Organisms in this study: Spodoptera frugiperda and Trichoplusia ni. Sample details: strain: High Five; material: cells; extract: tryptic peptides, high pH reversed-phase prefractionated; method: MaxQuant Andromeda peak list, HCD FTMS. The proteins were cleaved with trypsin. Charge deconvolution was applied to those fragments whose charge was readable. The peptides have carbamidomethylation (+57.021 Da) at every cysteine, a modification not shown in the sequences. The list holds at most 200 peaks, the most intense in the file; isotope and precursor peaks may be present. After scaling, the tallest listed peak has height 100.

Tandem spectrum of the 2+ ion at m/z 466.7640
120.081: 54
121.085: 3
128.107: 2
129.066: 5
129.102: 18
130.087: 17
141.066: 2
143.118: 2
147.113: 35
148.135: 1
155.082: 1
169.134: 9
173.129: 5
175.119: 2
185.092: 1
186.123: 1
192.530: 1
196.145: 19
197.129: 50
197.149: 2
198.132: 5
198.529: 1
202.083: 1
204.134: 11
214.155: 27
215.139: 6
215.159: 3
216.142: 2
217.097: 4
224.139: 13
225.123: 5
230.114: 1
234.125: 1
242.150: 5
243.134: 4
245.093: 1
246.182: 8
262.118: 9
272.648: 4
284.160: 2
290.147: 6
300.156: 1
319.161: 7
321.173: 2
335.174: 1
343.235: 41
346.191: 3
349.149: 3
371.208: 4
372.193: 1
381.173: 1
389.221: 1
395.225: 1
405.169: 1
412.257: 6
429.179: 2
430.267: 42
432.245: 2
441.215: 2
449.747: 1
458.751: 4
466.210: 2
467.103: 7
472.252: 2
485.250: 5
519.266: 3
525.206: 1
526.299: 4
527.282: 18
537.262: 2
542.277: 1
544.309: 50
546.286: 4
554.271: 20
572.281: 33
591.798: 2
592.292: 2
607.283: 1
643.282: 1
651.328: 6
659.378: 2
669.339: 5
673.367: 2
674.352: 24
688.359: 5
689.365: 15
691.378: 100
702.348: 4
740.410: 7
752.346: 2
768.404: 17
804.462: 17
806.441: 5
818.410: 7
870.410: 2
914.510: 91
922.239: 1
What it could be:
* QLFNSPVK (prob. 99%)
Mods: none
Formula: C43H69N11O12
Calculated monoisotopic mass: 931.5127 Da
Mass error: +0.8 ppm
Backbone bonds with an ion: 7 of 7
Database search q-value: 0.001
Measured neutral mass: 931.513 Da
Order taken from the database: none
Fragment annotation: F immonium 120.081; F immonium iso1 121.085; y1-18 129.102; y1-17 130.087; y1 147.113; internal-PV-28 169.134; internal-SP 185.092; internal-PV 197.129; internal-PV iso1 198.132; internal-NS 202.083; a2 214.155; a2 iso1 215.159; b2-18 224.139; b2-17 225.123; internal-FN-28 234.125; b2 242.150; y2 246.182; internal-FN 262.118; internal-SPV 284.160; y3 343.235; y6^2 346.191; internal-FNS 349.149; b3-18 371.208; b3-17 372.193; b3 389.221; y4-18 412.257; y4 430.267; b4-18 485.250; y5-18 526.299; y5-17 527.282; y5 544.309; b5-18 572.281; b6-18 669.339; y6-18 673.367; y6-17 674.352; y6 691.378; b7-18 768.404; y7 804.462